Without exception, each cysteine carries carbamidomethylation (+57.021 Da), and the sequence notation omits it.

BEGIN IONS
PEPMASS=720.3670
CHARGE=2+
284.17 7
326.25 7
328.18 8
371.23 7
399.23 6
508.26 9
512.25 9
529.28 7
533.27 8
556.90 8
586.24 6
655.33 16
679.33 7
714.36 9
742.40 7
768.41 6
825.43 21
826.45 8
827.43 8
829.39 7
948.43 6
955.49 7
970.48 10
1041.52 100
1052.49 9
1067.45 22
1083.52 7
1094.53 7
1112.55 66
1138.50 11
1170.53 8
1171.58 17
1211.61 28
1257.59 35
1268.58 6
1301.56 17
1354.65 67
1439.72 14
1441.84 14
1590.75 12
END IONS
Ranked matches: {"DLVASEGLFHSHK": "99%"}
Mods: none
Elemental formula: C64H98N18O20
Calculated mass: 1438.7205 Da
Explained intensity: 48%
Bond coverage: 8 of 12
Protein: Spectrin alpha chain, erythrocytic 1 (SPTA1, P02549)
Position in protein: 295-307
Taxon: Homo sapiens
Measured neutral mass: 1438.719 Da
Order not fixed by the main ion series: D1-L2, S5-E6, H10-S11, H12-K13
Peak assignments:
1041.52 → y9
1112.55 → y10
1211.61 → y11
825.43 → y7
655.33 → y5
1439.72 → precursor
508.26 → y4
512.25 → y9-H2O++
328.18 → b3
1094.53 → y10-H2O
284.17 → y2
371.23 → a4
768.41 → y6
399.23 → b4

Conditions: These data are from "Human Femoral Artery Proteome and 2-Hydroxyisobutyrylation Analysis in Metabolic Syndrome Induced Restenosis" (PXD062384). Organism: Homo sapiens. Proteins were subjected to digestion with trypsin. The mass spectrometer was timsTOF Pro. Multiply charged fragments may be listed at their singly charged m/z, since the data were charge-deconvoluted.